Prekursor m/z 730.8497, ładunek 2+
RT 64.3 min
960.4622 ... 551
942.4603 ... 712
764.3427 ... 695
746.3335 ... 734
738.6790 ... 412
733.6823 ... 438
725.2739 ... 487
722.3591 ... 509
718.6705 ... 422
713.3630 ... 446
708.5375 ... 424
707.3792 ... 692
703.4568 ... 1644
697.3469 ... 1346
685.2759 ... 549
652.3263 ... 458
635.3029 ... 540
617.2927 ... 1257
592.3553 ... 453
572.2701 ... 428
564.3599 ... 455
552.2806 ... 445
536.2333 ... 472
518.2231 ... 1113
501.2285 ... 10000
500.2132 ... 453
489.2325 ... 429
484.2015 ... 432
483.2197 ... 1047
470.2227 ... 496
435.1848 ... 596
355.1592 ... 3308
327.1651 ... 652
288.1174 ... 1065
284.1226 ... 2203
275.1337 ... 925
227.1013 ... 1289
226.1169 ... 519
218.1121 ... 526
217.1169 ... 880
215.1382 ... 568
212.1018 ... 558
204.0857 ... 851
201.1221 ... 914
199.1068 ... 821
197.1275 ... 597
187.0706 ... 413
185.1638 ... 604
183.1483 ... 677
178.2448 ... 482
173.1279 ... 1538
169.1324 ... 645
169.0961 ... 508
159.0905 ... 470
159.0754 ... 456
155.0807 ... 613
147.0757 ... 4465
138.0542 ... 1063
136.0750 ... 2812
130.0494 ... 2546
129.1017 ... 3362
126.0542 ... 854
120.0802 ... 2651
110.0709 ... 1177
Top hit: TGEFTVEPVPEGAQ (prob. 0.99)
Intensity explained: 63%
Cleavages seen: 10 of 13
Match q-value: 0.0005
Taxon: Homo sapiens
Observed mass: 1459.685 Da
Fragment matches:
147.0757,y1
218.1121,y2
275.1337,y3
501.2285,y5
697.3469,y7
159.0754,b2
288.1174,b3
435.1848,b4
536.2333,b5
635.3029,b6
764.3427,b7
960.4622,b9
130.0494,y1-NH3
483.2197,y5-H2O
484.2015,y5-NH3
518.2231,b5-H2O
617.2927,b6-H2O
746.3335,b7-H2O
942.4603,b9-H2O
169.1324,PV-CO internal
173.1279,TV-CO internal
187.0706,GE internal
197.1275,PV internal
199.1068,EP-CO internal
201.1221,TV internal
227.1013,EP internal
284.1226,PEG internal
355.1592,PEGA internal
120.0802,imm. F

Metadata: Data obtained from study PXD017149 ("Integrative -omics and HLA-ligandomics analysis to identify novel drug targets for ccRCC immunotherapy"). Sampled organism(s): Homo sapiens. Recorded for this sample: material: tumor tissue; clinical group: clear cell renal cell carcinoma; extract: HLA class II peptides (Tü39 and L243 immunoprecipitation). Prep note: protease digestion skipped. Fragmentation by HCD; spectra measured on LTQ Orbitrap.